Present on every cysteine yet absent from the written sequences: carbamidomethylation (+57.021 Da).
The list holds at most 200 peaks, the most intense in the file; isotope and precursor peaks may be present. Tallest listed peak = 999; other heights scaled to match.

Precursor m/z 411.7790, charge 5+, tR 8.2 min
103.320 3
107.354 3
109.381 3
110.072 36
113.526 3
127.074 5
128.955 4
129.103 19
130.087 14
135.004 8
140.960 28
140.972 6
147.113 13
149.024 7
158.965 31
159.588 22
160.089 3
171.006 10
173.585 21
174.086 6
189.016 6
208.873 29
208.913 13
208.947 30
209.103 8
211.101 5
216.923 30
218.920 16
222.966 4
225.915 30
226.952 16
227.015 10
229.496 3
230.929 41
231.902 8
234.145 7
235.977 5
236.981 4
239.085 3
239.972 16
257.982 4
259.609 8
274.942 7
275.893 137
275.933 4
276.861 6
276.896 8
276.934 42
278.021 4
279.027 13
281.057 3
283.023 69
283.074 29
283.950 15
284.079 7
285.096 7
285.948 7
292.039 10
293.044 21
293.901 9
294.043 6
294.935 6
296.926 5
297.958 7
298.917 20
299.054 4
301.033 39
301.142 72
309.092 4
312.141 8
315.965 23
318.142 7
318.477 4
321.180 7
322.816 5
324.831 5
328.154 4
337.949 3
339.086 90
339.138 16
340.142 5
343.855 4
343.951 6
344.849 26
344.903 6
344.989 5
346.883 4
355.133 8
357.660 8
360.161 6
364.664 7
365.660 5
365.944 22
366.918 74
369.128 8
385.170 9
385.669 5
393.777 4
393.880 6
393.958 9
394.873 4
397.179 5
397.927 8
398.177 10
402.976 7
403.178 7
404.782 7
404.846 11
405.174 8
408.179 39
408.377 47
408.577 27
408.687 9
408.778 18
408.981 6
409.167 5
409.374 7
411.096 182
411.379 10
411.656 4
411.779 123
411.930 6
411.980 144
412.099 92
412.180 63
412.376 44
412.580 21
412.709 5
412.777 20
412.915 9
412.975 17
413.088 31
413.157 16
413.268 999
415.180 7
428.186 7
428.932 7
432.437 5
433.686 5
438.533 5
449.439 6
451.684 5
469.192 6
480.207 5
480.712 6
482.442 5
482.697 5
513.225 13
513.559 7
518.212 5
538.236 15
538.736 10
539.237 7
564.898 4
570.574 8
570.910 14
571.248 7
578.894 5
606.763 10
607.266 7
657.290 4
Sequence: HAHGDSHTHGDRHECSSK, 99%
Formula: C80H119N33O30S; Theoretical neutral mass: 2053.8521 Da; Mass error: +3.2 ppm; Bond coverage: 10 of 17; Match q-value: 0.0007; Taxon: Mus musculus; Order not shown by the fragments: H1-A2, S6-H7, G10-C15
Identified fragments:
147.113  y1 +K
234.145  y2 +S
321.180  y3 +S
538.236  y9^2+
606.763  y10^2+ +H
404.846  y10^3+
657.290  y11^2+ +T
438.533  y11^3+
513.225  y13^3+ +SH
570.574  y15^3+ +GD
209.103  b2 +HA
173.585  b3^2+ +H
403.178  b4 +G
518.212  b5 +D
259.609  b5^2+
578.894  b15^3+
129.103  y1-H2O
130.087  y1-NH3
328.154  b3-H2O
385.170  b4-H2O
408.179  precursor-H2O^5+
408.377  precursor-NH3^5+
411.779  precursor^5+
110.072  Imm-H
174.086  b3^2+ isotope
408.577  precursor-NH3^5+ isotope
408.778  precursor-NH3^5+ 2nd isotope
408.981  precursor-NH3^5+ 3rd isotope
411.980  precursor^5+ isotope
412.180  precursor^5+ 2nd isotope
513.559  y13^3+ isotope
538.736  y9^2+ isotope
539.237  y9^2+ 2nd isotope
570.910  y15^3+ isotope
571.248  y15^3+ 2nd isotope
607.266  y10^2+ isotope

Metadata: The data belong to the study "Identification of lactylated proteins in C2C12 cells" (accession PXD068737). The sample originates from Mus musculus. Conditions of this sample: strain: C2C12; material: cells; treatment: lactate; dose: 50 mM; extract: anti-lactyl-lysine immunoprecipitation. Peptides were produced with trypsin as the protease. Acquired on Orbitrap Exploris 480 with HCD.